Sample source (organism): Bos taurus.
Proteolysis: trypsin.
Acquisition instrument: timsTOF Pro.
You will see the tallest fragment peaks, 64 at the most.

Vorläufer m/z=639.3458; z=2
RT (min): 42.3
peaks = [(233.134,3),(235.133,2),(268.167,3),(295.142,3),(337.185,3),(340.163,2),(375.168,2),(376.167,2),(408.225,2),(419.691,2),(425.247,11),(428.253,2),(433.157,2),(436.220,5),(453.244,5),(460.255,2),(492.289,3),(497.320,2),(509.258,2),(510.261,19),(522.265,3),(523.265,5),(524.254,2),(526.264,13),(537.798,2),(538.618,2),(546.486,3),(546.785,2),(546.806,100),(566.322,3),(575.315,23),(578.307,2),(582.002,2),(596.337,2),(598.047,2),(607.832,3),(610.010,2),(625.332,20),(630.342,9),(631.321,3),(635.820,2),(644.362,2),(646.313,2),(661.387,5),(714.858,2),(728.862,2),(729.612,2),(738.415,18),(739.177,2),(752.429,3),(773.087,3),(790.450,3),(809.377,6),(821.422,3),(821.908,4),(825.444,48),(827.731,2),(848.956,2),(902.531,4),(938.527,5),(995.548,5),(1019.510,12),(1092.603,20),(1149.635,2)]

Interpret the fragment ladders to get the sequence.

With a charge of 2+, the precursor at m/z 639.3458 amounts to 1276.677 Da as a neutral molecule.

y ladder, starting at 19.018 for water plus a proton, read from the C-terminus:
y? 526.264: +507.246 = a gap, not read here
y? 625.332: +99.068 = V
y? 738.415: +113.083 = L/I
y? 825.444: +87.029 = S
y? 938.527: +113.083 = L/I
y? 995.548: +57.021 = G
y? 1092.603: +97.055 = P
y? 1149.635: +57.032 = G
Going from the last y ion to the whole peptide (MH+): 128.05 = a gap that may be Q, or A + G (this step gives no order)

b ions: N-terminus first, starting mass one proton (1.007):
b? 340.163: +339.156 = a gap, not read here
b? 453.244: +113.081 = L/I
b? 752.429: +299.185 = a gap, not read here
From the last b ion to the whole peptide (MH+ - H2O): 507.24 = a gap, not read here

What the steps support is [128.05]GPGLSLV[507.246]; they leave the rest open. Read L as L or I.

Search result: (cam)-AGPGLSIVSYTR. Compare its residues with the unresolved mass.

(cam)-A weighs 128.059, for the gap of 128.05.
SYTR weighs 507.244, for the gap of 507.246.
Total: 1276.678 Da calculated, 1276.677 Da from the precursor.

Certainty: strong
Labelled peaks:
mz,ion
268.167,internal PGL
340.163,b4
425.247,a5
453.244,b5
522.265,b6-H2O
526.264,y4
537.798,y10-H2O²⁺
546.806,y10²⁺
575.315,y11²⁺
625.332,y5
630.342,precursor-H2O²⁺
738.415,y6
752.429,b8
825.444,y7
938.527,y8
995.548,y9
1092.603,y10
1149.635,y11